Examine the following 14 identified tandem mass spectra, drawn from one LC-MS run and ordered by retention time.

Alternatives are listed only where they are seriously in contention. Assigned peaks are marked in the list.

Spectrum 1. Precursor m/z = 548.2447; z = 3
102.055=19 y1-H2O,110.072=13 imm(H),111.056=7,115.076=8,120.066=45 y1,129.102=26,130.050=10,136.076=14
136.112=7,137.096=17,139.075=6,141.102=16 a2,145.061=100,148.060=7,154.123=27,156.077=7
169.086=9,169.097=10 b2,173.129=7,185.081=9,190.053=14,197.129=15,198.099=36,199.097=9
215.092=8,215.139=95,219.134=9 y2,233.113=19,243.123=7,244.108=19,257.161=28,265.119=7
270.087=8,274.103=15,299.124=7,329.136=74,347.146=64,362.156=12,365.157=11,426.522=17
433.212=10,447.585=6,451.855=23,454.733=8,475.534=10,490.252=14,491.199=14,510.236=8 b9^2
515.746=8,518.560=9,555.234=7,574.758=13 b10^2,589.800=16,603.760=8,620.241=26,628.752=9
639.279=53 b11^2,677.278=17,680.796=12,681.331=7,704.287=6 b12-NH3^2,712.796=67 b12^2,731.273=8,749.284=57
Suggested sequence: APVDNRDHNEEM[+15.9949]VT - 90%
Error: +4.2 ppm
Organism: Mus musculus

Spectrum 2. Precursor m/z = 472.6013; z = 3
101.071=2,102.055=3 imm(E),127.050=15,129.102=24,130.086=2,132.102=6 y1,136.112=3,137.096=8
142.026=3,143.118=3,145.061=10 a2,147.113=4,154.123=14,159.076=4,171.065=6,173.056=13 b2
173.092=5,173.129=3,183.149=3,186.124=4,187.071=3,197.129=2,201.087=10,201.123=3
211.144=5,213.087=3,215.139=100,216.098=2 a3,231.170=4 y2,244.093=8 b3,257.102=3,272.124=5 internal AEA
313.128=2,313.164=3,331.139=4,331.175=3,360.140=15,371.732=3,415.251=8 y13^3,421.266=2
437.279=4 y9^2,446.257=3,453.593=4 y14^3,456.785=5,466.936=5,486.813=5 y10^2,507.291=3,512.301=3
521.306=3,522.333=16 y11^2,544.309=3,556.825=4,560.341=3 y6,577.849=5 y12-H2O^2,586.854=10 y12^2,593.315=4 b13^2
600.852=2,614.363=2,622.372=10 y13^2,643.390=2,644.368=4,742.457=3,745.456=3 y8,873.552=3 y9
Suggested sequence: GDAEAVKGKGSGKVL - 99%
Error: +2.9 ppm
Organism: Mus musculus

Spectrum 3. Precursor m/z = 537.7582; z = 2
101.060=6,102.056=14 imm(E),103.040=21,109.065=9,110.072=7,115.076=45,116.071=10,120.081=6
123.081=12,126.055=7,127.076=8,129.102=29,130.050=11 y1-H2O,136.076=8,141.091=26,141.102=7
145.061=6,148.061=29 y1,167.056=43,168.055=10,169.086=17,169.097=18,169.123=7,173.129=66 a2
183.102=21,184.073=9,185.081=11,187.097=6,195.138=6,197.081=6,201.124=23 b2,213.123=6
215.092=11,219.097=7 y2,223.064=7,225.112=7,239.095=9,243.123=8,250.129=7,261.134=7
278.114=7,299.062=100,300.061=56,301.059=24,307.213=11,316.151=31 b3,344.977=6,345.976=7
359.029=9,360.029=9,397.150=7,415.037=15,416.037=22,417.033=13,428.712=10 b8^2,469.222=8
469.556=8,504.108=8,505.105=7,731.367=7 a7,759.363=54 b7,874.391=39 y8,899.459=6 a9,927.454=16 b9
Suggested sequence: SLDSRAEPAE - 98%
Error: +2.7 ppm
Organism: Mus musculus

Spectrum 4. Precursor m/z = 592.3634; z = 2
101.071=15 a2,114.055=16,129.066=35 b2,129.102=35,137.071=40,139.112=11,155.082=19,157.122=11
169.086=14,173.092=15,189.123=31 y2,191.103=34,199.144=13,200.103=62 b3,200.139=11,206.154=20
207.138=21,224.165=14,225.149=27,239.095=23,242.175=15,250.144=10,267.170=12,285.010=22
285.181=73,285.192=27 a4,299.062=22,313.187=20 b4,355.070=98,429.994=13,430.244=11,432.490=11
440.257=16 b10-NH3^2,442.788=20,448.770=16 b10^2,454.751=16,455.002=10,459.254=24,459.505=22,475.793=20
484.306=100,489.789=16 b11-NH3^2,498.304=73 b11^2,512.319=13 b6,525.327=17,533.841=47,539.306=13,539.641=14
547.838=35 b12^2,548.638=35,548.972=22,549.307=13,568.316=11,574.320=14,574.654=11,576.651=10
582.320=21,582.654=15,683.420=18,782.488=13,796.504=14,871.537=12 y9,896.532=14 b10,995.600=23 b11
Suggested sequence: AGALKAKGAQVVA - 99%
Error: +3.2 ppm
Organism: Mus musculus

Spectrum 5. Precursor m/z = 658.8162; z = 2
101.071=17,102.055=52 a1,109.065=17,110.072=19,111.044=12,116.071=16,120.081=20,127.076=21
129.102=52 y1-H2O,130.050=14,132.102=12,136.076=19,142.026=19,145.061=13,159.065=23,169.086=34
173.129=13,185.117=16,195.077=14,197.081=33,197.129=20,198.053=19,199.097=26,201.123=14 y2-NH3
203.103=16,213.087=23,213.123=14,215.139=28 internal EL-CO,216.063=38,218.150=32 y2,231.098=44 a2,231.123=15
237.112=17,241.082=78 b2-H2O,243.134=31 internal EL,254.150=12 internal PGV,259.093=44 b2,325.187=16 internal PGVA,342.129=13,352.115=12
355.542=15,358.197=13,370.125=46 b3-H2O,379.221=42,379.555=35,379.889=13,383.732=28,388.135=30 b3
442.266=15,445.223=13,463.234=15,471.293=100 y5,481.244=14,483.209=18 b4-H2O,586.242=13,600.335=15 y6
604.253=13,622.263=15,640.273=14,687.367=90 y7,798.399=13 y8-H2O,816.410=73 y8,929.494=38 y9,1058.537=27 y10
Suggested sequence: EEELESEPGVAK - 99%
Error: +2.7 ppm
Organism: Mus musculus

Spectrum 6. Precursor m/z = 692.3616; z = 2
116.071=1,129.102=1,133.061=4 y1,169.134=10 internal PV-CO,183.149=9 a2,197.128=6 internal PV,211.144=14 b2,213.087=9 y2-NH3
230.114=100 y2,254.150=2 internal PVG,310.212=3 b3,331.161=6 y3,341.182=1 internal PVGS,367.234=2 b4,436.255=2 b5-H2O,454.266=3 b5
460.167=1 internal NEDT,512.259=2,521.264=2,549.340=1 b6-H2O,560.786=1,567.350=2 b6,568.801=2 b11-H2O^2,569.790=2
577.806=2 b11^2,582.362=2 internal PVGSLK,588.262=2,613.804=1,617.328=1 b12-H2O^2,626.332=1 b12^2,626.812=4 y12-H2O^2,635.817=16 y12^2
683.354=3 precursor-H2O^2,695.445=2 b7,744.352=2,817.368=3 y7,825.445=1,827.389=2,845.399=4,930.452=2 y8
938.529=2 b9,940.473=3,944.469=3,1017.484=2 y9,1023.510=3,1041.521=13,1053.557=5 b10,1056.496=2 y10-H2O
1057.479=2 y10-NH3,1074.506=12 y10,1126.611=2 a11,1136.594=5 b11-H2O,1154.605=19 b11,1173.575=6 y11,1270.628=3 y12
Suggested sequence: IPVGSLKNEDTPN - 99%
Error: +3.2 ppm
Organism: Mus musculus

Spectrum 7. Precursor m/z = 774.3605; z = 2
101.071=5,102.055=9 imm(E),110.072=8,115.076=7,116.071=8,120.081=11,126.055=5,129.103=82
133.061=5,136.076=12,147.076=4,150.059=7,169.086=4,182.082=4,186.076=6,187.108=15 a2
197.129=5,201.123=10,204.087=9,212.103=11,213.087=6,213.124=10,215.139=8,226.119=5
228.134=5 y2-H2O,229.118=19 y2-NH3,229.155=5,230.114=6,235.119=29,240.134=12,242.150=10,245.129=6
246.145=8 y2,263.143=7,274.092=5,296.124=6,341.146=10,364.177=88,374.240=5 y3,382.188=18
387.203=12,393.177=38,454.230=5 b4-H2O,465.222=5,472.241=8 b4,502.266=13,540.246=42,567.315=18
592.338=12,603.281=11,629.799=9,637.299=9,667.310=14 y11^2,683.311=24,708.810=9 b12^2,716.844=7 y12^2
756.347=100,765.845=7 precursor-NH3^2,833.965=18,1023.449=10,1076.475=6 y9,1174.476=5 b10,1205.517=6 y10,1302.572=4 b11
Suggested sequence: DVKEAEDEEEKNL - 90%
Error: +4.3 ppm
Organism: Mus musculus

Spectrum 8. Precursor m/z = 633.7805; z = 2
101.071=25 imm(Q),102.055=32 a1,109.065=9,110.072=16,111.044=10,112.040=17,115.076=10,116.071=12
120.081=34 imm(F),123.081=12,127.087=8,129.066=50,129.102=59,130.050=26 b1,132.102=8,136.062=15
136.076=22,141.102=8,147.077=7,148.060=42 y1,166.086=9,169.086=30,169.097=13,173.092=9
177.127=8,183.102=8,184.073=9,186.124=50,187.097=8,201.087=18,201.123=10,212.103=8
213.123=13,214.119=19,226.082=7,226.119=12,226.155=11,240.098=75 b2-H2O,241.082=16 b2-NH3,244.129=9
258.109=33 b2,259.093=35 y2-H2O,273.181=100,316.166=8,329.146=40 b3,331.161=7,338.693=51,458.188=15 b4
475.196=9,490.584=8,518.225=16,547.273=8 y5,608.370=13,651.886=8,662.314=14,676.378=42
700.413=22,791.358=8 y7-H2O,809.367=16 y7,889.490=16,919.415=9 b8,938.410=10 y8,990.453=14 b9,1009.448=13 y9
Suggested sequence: [+42.0106]-SQAEFDKAAEE - 99%
Error: +4.2 ppm
Organism: Mus musculus

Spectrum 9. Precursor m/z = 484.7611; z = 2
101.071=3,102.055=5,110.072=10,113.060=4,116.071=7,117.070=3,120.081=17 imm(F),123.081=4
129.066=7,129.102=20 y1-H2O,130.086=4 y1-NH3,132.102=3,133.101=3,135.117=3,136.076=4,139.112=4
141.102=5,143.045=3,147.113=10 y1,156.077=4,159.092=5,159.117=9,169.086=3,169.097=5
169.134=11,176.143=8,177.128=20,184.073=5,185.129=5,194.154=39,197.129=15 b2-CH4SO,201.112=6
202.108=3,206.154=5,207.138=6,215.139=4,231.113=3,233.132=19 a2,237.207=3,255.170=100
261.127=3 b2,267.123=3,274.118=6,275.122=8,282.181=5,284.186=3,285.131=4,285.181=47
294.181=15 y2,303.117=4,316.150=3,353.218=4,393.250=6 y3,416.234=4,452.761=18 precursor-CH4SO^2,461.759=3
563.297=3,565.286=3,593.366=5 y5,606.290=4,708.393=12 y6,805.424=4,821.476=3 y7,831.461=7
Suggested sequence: M[+15.9949]LDTVVFK - 99%
Error: +2.9 ppm
Organism: Mus musculus

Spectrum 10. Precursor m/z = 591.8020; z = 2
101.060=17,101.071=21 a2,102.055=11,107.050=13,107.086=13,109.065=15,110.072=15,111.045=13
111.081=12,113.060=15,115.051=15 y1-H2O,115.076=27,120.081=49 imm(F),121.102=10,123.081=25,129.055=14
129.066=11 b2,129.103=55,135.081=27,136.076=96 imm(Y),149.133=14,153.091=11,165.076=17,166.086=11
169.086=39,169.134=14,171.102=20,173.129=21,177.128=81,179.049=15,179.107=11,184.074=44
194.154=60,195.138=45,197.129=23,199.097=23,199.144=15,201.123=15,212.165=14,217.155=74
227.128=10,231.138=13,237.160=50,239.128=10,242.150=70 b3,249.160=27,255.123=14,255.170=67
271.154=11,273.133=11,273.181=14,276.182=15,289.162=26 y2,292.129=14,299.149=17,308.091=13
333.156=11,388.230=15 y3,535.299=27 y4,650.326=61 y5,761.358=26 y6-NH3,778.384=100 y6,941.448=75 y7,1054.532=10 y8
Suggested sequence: GALYQDFVRN - 99%
Error: +5.5 ppm
Organism: Mus musculus

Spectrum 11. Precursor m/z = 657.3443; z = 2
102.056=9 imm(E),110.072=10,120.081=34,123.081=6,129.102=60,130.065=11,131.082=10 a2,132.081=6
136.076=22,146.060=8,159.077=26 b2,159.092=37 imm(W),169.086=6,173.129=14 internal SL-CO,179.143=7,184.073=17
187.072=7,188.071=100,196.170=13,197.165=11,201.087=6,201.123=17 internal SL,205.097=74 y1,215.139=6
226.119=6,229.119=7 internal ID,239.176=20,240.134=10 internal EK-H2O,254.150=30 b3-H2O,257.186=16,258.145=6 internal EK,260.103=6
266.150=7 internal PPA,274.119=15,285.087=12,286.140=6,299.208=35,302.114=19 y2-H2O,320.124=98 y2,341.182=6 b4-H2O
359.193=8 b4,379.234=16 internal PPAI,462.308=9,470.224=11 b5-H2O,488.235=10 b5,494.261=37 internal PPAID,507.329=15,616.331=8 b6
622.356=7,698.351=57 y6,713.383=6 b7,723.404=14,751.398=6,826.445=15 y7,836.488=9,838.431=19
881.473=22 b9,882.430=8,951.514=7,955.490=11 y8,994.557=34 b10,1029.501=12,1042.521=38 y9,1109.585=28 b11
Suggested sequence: ASLSEKPPAIDW - 99%
Error: +5.9 ppm
Organism: Mus musculus

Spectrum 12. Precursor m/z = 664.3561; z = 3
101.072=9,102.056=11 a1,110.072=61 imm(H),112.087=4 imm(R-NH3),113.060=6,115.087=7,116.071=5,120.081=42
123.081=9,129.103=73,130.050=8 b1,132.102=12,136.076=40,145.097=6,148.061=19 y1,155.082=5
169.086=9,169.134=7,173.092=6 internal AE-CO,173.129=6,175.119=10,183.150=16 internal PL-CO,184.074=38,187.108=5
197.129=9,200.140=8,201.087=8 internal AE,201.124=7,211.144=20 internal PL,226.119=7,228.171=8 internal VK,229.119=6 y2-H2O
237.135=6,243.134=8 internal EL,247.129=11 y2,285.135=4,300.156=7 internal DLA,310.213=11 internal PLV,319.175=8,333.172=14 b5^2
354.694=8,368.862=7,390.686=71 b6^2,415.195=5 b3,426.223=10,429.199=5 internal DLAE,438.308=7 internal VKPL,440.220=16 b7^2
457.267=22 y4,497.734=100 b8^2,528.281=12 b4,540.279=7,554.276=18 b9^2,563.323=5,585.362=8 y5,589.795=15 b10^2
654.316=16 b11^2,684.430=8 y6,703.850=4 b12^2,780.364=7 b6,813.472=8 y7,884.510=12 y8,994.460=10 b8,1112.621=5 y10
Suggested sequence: [+42.0106]-SRELHDVDLAEVKPLVE - 99%
Error: +4.7 ppm
Organism: Mus musculus

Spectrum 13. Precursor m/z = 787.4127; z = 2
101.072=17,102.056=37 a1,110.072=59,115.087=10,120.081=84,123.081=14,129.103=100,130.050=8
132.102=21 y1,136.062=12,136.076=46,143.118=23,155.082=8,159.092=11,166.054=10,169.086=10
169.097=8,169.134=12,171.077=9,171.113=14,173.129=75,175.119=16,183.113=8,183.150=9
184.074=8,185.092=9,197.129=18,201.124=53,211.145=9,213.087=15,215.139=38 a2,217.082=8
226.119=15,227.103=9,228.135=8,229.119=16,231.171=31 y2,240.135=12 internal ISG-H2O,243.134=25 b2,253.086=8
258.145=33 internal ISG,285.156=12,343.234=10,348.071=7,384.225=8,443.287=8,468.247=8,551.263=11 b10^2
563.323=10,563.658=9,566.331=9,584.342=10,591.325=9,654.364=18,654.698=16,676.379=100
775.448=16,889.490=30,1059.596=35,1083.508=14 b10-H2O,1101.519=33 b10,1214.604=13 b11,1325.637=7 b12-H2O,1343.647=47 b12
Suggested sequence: ELSENRISGDLEVL - 90%
Error: +7.2 ppm

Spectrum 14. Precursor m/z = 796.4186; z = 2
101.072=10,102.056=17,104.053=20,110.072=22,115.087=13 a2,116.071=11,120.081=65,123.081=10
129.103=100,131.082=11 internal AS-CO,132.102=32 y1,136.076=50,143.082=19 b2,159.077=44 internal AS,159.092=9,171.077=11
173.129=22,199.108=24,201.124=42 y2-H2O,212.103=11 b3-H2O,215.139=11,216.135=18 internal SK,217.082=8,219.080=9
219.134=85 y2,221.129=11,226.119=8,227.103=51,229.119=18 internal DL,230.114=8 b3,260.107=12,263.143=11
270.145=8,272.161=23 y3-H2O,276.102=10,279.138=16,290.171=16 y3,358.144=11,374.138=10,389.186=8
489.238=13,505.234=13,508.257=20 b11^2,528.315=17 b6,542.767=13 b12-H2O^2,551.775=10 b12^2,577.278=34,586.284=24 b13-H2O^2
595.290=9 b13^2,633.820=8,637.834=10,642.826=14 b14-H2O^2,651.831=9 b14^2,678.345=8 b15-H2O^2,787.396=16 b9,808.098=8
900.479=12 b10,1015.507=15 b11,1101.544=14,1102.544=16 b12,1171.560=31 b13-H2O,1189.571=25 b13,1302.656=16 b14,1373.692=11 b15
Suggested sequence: AASKGLGSDLDSSLASL - 99%
Error: +7.9 ppm
Organism: Mus musculus

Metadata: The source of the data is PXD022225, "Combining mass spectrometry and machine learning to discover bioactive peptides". The sample was obtained from Mus musculus. Experimental condition: material: brain; strain: C57BL/KS; genotype: Lepr db/+; health: lean control; time: age 15 weeks. Sample preparation did not include digestion with a protease. Fragmentation by HCD.